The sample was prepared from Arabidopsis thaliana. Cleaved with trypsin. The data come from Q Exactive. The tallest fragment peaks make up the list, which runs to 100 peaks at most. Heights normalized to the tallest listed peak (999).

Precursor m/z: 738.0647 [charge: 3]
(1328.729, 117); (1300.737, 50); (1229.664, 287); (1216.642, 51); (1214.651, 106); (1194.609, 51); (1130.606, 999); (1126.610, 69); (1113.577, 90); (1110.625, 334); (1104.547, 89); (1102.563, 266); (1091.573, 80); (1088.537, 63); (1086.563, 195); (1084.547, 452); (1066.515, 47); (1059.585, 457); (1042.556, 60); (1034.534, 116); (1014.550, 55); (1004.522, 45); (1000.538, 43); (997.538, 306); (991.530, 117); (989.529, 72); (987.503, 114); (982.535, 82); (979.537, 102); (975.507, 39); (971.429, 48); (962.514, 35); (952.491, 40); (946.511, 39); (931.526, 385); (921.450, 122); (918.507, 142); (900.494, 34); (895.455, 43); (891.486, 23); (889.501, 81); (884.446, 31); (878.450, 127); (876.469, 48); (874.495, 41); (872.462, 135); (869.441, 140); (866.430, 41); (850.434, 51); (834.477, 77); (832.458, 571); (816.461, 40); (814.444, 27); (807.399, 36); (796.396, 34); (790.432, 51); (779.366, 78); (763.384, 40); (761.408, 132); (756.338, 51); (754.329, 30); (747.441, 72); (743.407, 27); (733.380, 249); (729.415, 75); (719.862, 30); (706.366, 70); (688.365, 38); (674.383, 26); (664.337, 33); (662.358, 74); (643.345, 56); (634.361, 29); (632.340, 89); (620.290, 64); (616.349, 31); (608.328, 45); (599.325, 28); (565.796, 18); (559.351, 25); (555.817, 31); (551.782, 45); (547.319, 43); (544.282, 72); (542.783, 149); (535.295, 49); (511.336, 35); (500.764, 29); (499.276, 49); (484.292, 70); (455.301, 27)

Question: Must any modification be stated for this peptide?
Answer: Yes. To report: oxidation on P10.

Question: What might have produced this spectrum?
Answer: KKFETLSYLP[Oxidation]DLSDVELAK (confidence 0.90)

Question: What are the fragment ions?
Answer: 499.276 b8++; 542.783 y10-H2O++; 551.782 y10++; 555.817 b9++; 559.351 y5; 599.325 y11-H2O++; 608.328 y11++; 616.349 b5-H2O; 634.361 b5; 674.383 y6; 733.380 y13++; 743.407 y7-H2O; 747.441 b6; 761.408 y7; 816.461 b7-H2O; 834.477 b7; 874.495 y8; 979.537 b8-H2O; 989.529 y9; 997.538 b8; 1042.556 y18++; 1084.547 y10-H2O; 1102.563 y10; 1110.625 b9

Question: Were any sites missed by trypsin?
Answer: After K1 and K2; 2 in total.

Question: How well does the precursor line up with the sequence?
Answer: The calculated m/z comes out at 738.0631, for an error of +2.2 ppm.

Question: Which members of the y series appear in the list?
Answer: y5, y6, y7, y8, y9, y10, y11, y13 and y18.